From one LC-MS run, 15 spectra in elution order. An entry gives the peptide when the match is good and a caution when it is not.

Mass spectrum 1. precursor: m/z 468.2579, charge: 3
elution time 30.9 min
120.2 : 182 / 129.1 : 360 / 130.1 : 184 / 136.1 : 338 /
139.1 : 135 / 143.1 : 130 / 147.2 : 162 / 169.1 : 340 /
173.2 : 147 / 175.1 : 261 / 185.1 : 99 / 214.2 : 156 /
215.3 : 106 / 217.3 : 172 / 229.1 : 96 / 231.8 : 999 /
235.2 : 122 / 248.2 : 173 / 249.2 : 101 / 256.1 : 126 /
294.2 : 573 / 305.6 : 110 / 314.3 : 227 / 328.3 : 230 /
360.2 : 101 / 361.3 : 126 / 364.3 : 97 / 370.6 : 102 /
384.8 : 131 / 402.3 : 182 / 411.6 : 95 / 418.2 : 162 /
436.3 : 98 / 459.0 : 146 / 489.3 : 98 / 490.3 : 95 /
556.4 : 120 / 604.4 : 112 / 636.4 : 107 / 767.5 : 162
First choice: RHPVGGYFAGITK
Chance of being right: 0.99
Mods: none
Matched intensity: 34%
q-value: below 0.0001
Order not shown by the fragments: R1-H2, P3-G6
Annotated peaks:
mz,ion
120.2,imm(F)
129.1,a1+ or y1-H2O+
136.1,imm(Y)
147.2,y1+
248.2,y2+
294.2,b2+
361.3,y3+
418.2,y4+
489.3,y5+
604.4,b6+
636.4,y6+
767.5,b7+

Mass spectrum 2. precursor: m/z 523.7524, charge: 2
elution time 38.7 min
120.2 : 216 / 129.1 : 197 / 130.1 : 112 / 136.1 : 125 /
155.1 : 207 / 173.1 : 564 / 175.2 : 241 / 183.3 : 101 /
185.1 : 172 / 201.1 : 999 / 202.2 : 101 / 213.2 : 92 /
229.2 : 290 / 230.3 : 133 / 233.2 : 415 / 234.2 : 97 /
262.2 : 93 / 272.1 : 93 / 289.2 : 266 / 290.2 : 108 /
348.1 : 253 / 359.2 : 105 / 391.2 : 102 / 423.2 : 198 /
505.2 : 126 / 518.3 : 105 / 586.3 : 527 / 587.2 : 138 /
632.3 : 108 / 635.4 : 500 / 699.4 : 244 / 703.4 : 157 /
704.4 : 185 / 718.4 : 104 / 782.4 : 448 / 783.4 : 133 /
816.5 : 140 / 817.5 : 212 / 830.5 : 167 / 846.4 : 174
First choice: AEFIYTM[Oxidation]R
Chance of being right: 0.99
Mods: oxidation on M7
Matched intensity: 42%
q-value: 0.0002
Order not shown by the fragments: A1-E2, T6-M7
Annotated peaks:
mz,ion
120.2,imm(F)
136.1,imm(Y)
173.1,a2+
175.2,y1+
201.1,b2+
348.1,b3+
423.2,y3+
586.3,y4+
587.2,y4+ iso1
699.4,y5+
846.4,y6+

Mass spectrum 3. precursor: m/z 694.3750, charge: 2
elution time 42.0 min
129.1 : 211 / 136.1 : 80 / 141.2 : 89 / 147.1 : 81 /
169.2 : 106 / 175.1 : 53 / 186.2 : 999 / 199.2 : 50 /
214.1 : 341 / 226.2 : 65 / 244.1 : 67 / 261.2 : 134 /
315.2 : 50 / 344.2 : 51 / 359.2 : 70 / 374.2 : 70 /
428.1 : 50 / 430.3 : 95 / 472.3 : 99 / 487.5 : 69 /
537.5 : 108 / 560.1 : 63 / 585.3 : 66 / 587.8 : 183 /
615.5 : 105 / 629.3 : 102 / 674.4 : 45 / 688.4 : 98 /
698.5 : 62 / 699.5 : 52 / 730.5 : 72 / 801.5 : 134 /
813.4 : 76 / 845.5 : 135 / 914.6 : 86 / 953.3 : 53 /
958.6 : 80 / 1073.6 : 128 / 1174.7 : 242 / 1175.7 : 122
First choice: NVTDIDDKILNK
Chance of being right: 0.99
Mods: none
Matched intensity: 68%
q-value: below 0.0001
Order not shown by the fragments: N1-V2
Annotated peaks:
mz,ion
129.1,y1-H2O+
147.1,y1+
186.2,a2+
214.1,b2+
244.1,y2-NH3+
261.2,y2+
315.2,b3+
374.2,y3+
430.3,b4+
487.5,y4+
537.5,y9++
587.8,y10++
615.5,y5+
730.5,y6+
845.5,y7+
958.6,y8+
1073.6,y9+
1174.7,y10+
1175.7,y10+ iso1

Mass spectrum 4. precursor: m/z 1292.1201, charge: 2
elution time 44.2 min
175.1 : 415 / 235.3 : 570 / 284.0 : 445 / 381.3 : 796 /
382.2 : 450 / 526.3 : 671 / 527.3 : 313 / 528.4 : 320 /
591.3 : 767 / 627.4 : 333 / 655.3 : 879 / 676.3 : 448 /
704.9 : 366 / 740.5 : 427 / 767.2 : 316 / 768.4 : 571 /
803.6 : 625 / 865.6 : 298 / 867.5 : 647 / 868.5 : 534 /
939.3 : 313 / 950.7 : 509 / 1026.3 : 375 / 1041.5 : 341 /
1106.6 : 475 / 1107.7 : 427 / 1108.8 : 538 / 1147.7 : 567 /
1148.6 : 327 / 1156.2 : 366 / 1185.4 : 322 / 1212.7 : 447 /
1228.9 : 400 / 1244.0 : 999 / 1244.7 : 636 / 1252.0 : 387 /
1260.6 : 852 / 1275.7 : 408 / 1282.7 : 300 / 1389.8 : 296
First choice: LM[Oxidation]AGHELVTEGFAPGQVGSSAM[Oxidation]PHK
Chance of being right: 0.90
Mods: oxidation on M2 and oxidation on M22
Matched intensity: 23%
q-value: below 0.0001
Order not shown by the fragments: L1-H5, T9-F12, A13-A21, P23-K25
Annotated peaks:
mz,ion
381.3,y3+
526.3,b5+
527.3,b5+ iso1
528.4,y4+
655.3,b6+
768.4,b7+
867.5,b8+
1282.7,y13+

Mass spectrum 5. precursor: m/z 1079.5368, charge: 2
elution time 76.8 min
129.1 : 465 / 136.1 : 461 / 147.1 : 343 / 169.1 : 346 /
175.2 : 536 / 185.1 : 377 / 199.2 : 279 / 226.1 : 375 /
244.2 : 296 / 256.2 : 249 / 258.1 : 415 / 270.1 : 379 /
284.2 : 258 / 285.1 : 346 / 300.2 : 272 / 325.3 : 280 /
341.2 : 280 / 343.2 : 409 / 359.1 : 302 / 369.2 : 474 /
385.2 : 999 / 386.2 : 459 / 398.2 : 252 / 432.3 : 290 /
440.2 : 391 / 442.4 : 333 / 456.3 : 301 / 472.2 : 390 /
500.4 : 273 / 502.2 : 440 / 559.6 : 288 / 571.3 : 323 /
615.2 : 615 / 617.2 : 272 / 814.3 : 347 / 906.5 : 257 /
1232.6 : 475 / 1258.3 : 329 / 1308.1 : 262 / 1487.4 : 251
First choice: DKVLDTPSAPEVSFGDDPLR
Chance of being right: 0.90
Mods: none
Matched intensity: 34%
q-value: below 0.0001
Order not shown by the fragments: D1-K2, T6-V12, S13-G15, P18-L19
Annotated peaks:
mz,ion
175.2,y1+
226.1,b2-H2O+
244.2,b2+
270.1,y2-H2O+
325.3,b3-H2O+
343.2,b3+
385.2,y3+
456.3,b4+
500.4,y4+
571.3,b5+
615.2,y5+
906.5,y8+

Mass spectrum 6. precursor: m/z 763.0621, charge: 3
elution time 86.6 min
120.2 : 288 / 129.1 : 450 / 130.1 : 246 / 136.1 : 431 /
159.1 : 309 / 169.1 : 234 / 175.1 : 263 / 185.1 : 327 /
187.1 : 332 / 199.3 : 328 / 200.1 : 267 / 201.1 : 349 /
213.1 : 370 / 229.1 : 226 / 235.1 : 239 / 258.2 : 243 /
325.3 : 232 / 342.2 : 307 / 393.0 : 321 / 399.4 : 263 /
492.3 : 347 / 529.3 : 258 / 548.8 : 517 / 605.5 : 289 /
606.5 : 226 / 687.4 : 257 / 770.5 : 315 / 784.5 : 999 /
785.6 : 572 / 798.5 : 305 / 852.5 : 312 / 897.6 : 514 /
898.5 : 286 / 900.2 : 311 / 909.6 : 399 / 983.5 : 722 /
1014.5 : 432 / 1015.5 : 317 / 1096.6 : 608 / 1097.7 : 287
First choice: LEGHFTLVFASADDPGTIVAAR
Chance of being right: 0.90
Mods: none
Matched intensity: 39%
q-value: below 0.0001
Order not shown by the fragments: L1-F5, T6-L7, F9-A12, G16-T17, I18-A21
Annotated peaks:
mz,ion
120.2,imm(F)
175.1,y1+
229.1,y2-NH3+
393.0,y8++
399.4,y4-NH3+
529.3,y5+
687.4,y7+
784.5,y8+
785.6,y8+ iso1
798.5,b7+
852.5,y17++
897.6,b8+
898.5,b8+ iso1
1014.5,y10+
1015.5,y10+ iso1

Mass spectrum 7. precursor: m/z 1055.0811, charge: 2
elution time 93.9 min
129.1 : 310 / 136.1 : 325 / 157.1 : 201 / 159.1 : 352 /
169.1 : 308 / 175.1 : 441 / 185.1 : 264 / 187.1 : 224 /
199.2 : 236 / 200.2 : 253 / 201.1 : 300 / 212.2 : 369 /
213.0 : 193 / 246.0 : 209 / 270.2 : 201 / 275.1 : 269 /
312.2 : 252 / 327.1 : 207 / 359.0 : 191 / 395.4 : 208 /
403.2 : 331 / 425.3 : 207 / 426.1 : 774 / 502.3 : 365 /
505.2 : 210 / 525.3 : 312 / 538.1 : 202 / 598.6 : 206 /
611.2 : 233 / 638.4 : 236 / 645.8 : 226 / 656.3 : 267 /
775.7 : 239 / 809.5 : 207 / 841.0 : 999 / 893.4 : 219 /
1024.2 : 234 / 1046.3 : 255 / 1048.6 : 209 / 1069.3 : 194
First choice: NPDVVIIGTGSELQLAVGAQK
Chance of being right: 0.90
Mods: none
Matched intensity: 30%
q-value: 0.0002
Order not shown by the fragments: N1-P2, I7-A16, G18-A19, Q20-K21
Annotated peaks:
mz,ion
129.1,y1-H2O+
212.2,b2+
275.1,y2+
327.1,b3+
403.2,y4+
426.1,b4+
502.3,y5+
525.3,b5+
638.4,b6+
1046.3,precursor-H2O++

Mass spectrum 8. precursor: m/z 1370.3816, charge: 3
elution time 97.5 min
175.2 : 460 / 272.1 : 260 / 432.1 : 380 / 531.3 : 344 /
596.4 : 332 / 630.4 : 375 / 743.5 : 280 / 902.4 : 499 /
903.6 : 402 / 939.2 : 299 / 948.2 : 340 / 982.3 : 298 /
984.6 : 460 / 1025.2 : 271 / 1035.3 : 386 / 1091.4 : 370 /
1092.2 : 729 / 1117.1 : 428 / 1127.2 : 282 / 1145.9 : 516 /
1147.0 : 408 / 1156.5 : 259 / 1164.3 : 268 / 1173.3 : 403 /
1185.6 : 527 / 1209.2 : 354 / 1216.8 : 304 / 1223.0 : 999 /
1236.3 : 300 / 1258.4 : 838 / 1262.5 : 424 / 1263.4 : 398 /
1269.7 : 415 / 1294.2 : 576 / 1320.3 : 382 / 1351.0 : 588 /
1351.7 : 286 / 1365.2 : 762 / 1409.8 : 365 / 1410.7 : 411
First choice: KRYPELDLELITDHGNTADYVAANPQTVQLIVVGAER
Chance of being right: 0.90
Mods: none
Matched intensity: 48%
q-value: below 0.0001
Order not shown by the fragments: K1-D7, L8-D13, H14-N16, T17-D19, A23-N24, P25-V28, Q29-L30, G34-E36
Annotated peaks:
mz,ion
175.2,y1+
432.1,y4+
531.3,y5+
630.4,y6+
743.5,y7+
902.4,b7+
939.2,b16-H2O++
948.2,b16++
984.6,y9+
1025.2,b18-H2O++
1091.4,b19++
1156.5,y22-H2O++ or y22-NH3++
1164.3,b20-H2O++
1173.3,b20++
1223.0,b21++
1258.4,b22++
1262.5,y24++
1351.0,b24++
1409.8,y13+

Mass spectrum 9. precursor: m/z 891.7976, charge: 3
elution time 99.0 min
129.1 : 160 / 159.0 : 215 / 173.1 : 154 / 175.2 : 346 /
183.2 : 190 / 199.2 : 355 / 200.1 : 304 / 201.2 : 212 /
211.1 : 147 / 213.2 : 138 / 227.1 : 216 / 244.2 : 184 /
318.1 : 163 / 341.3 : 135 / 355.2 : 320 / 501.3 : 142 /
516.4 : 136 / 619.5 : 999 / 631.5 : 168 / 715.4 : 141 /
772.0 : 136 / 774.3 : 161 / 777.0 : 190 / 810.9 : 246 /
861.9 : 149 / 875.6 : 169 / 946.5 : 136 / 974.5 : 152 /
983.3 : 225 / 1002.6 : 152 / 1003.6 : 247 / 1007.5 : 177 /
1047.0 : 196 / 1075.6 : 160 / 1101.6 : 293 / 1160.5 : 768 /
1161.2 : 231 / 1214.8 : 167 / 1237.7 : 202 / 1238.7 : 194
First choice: LLQPEQWGGLQADPTVFYEAVRR
Chance of being right: 0.90
Mods: none
Matched intensity: 47%
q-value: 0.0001
Order not shown by the fragments: P4-E5, W7-G8, G9-D13, P14-E19, A20-R22
Annotated peaks:
mz,ion
159.0,imm(W)
175.2,y1+
199.2,a2+
227.1,b2+
355.2,b3+
501.3,y4+
619.5,y10++
861.9,y15++
983.3,y17++
1047.0,y18++
1160.5,y20++
1237.7,y10+
1238.7,y10+ iso1

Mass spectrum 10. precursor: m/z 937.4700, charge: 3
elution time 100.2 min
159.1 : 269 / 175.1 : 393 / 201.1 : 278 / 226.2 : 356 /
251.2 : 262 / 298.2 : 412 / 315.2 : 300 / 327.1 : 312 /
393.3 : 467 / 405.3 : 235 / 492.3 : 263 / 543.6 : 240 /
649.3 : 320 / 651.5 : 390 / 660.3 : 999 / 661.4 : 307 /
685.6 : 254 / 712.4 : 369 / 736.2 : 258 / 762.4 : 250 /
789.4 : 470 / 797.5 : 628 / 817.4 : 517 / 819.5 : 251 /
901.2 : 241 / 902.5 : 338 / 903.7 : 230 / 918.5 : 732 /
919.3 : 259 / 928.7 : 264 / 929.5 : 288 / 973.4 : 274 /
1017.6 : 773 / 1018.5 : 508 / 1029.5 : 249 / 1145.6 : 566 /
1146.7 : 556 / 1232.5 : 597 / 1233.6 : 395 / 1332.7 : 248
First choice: ITLNDGNSIPQVGLGVWQTPAEDTER
Chance of being right: 0.90
Mods: none
Matched intensity: 24%
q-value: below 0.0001
Order not shown by the fragments: I1-V16, W17-Q18, P20-A21, E22-D23, T24-E25
Annotated peaks:
mz,ion
159.1,imm(W)
175.1,y1+
405.3,y3+
649.3,y5+
817.4,y7+
918.5,y8+
1029.5,y9-NH3+
1232.5,y10+
1233.6,y10+ iso1

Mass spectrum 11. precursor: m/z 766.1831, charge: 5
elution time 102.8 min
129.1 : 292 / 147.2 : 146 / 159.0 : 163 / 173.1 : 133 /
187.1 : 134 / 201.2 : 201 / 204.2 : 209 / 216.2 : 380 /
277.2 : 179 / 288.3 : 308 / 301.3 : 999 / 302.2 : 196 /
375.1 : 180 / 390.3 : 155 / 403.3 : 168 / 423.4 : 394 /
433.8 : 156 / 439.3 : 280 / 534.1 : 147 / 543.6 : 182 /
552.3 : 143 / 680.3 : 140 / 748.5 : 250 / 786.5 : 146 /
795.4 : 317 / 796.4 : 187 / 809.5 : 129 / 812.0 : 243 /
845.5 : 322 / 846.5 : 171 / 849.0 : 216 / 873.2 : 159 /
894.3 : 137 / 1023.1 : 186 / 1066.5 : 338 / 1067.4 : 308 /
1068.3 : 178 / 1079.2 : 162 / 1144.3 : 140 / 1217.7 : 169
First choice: WDHIQDVGDISQFELDAIKHFFVHYKDLEPGK
Chance of being right: 0.90
Mods: none
Matched intensity: 45%
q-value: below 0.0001
Order not shown by the fragments: W1-H3, V7-D9, I10-Q12, F13-E14, L15-I18, K19-Y25, K26-E29
Annotated peaks:
mz,ion
129.1,y1-H2O+
147.2,y1+
187.1,y2-NH3+
204.2,y2+
301.3,y3+
439.3,b3+
534.1,b9++
552.3,b4+
680.3,b5+
786.5,y7+
795.4,b6+
796.4,b6+ iso1
812.0,y20+++
873.2,y14++
1066.5,b9+
1079.2,y18++

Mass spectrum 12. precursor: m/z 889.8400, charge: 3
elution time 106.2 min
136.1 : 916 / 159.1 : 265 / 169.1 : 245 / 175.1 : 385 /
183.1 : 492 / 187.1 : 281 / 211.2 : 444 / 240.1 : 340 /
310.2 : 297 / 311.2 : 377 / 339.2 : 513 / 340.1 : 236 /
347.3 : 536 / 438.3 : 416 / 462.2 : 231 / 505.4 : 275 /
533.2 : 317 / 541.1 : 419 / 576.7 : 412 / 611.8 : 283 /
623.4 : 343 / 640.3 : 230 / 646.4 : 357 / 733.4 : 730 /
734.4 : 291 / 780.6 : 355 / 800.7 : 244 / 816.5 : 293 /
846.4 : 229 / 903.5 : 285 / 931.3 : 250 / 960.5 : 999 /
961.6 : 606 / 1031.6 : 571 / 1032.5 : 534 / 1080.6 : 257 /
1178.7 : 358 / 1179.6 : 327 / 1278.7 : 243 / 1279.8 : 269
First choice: AAIEPLVLMVAPLAPHLAEELWKR
Chance of being right: 0.60
Annotated peaks:
mz,ion
159.1,imm(W)
175.1,y1+
640.3,y10++
780.6,y13++
931.3,y16++ or y7+
1080.6,a11+
1278.7,y10+

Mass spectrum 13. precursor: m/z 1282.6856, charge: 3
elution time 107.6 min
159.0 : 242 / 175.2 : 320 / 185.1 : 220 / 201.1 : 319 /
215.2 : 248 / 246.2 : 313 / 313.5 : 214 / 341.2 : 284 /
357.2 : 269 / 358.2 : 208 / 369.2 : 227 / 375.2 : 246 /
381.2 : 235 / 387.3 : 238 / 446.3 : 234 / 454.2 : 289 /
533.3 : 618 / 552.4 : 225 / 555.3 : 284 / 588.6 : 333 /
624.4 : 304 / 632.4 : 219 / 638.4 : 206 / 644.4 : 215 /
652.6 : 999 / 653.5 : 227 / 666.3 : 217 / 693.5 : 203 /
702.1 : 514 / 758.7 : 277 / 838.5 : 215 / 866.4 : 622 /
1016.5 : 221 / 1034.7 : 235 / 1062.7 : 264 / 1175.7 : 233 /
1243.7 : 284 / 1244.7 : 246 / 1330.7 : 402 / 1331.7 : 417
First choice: SLPTRPTIPVLAGVLLTGTDEGLTISGFDYEVSAEVK
Chance of being right: 0.90
Mods: none
Matched intensity: 61%
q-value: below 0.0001
Order not shown by the fragments: S1-L2, P3-R5, P6-I8, P9-V10, A12-G13, L16-S26, G27-E31, V36-K37
Annotated peaks:
mz,ion
201.1,b2+
246.2,y2+
357.2,y3-H2O+
375.2,y3+
381.2,y7++ or b4-H2O+
446.3,y4+
533.3,y5+
555.3,b5+
588.6,b11++
632.4,y6+
652.6,b13++
702.1,b14++
758.7,b15++
838.5,a8+
866.4,b8+
1034.7,a10+
1062.7,b10+
1175.7,b11+
1243.7,y11+
1244.7,y11+ iso1
1330.7,y12+ or b27++

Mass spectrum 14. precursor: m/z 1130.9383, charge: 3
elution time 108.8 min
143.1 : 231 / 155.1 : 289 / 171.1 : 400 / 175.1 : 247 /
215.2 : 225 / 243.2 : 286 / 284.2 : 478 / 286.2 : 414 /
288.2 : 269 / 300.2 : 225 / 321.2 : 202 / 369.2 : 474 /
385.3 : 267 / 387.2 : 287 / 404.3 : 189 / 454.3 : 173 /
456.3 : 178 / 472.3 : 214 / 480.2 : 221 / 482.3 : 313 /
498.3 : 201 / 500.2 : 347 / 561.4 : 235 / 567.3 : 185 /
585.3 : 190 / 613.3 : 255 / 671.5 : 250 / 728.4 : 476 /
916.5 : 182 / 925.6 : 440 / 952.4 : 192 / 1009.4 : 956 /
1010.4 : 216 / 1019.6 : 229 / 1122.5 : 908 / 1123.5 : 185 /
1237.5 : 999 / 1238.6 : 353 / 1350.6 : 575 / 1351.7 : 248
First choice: LDTALSDARPTTVLTTAAVEEAVTGFLDKLSGK
Chance of being right: 0.55
Annotated peaks:
mz,ion
387.2,y4-NH3+
404.3,y4+
454.3,y8++
472.3,b9++
671.5,b13++
728.4,b14++

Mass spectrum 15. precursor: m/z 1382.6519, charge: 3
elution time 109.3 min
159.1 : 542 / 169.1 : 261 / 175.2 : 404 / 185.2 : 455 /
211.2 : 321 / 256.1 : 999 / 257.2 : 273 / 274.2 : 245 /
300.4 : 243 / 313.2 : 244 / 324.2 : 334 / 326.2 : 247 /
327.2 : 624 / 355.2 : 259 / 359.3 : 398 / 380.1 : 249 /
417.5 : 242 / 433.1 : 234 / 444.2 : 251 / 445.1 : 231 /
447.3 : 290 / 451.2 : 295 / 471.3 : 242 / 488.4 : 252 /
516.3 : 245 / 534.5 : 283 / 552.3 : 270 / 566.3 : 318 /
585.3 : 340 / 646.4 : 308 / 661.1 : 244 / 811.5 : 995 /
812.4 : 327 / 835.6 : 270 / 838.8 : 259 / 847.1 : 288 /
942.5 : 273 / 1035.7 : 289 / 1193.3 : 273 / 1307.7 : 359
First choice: AALALGSPYTAMLFMGEEWGSSSPFQFFSSHPEPELAR
Chance of being right: 0.60
Annotated peaks:
mz,ion
159.1,imm(W)
175.2,y1+
256.1,b3+
327.2,b4+
359.3,y3+
471.3,y4-NH3+
488.4,y4+
566.3,b7-H2O+
585.3,y5+
811.5,y7+
812.4,y7+ iso1
1035.7,y9+

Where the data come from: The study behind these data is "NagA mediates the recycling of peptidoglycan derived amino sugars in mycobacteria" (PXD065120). Sampled organism(s): Mycolicibacterium smegmatis. Sample conditions: material: whole cells; medium: Middlebrook 7H9; time: mid-exponential phase (OD600 0.8); genotype: wild type. Cleavage enzyme: trypsin. MS/MS acquired on Orbitrap Fusion. Fragment tolerance: 0.5 m/z.